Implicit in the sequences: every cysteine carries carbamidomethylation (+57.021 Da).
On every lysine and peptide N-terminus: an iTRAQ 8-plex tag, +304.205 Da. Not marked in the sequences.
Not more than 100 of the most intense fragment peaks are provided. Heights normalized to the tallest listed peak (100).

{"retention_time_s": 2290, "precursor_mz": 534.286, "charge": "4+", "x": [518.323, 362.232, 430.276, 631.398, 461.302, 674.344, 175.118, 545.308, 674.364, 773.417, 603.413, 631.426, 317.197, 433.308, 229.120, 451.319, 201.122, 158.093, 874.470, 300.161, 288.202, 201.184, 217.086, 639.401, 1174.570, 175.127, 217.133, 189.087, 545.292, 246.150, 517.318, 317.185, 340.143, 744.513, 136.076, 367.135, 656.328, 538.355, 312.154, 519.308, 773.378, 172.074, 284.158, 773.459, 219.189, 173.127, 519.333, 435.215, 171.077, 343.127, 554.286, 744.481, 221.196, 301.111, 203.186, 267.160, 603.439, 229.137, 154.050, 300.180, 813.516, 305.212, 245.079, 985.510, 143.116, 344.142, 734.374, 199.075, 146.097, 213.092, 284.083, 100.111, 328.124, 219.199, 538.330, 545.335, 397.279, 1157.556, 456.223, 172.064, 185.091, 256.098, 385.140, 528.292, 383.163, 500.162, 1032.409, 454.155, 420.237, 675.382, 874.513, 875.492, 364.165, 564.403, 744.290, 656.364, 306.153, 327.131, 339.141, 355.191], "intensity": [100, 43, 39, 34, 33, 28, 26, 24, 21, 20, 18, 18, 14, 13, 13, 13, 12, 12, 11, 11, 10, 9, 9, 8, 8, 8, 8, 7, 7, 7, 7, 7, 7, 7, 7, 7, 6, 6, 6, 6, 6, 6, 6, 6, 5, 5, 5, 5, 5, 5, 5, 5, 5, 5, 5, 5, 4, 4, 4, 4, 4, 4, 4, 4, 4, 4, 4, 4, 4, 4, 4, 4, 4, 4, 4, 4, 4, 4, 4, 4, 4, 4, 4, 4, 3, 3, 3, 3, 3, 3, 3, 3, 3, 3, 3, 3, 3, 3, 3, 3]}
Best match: GVGIISEGNETVEDIAAR [0.99]
Elemental formula: C83[13C]7H152N25[15N]O33
Theoretical neutral mass: 2133.1220 Da
Explained intensity: 54%
Bond coverage: 13 of 17
Order not fixed by the main ion series: S6-E7, G8-E10
Peaks accounted for:
| m/z | ion |
|---|---|
| 175.118 | y1 |
| 317.197 | y3 |
| 430.276 | y4 |
| 545.308 | y5 |
| 674.344 | y6 |
| 773.417 | y7 |
| 874.470 | y8 |
| 1174.570 | y11 |
| 362.232 | b1 |
| 461.302 | b2 |
| 518.323 | b3 |
| 631.398 | b4 |
| 744.481 | b5 |
| 158.093 | y1-NH3 |
| 300.161 | y3-NH3 |
| 656.328 | y6-H2O |
| 985.510 | y9-H2O |
| 1157.556 | y11-NH3 |
| 813.516 | b6-H2O |
| 433.308 | a2 |
| 603.413 | a4 |
| 173.127 | internal-IS-CO |
| 201.122 | internal-IS |
| 344.142 | internal-VED |
| 305.212 | intact tag |

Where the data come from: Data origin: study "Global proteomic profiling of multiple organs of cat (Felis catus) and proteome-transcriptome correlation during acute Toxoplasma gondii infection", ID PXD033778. The sample is from Felis catus. Sample details: time: 7 days post-infection. The protein sample was treated with trypsin for digestion. The instrument used was TripleTOF 5600.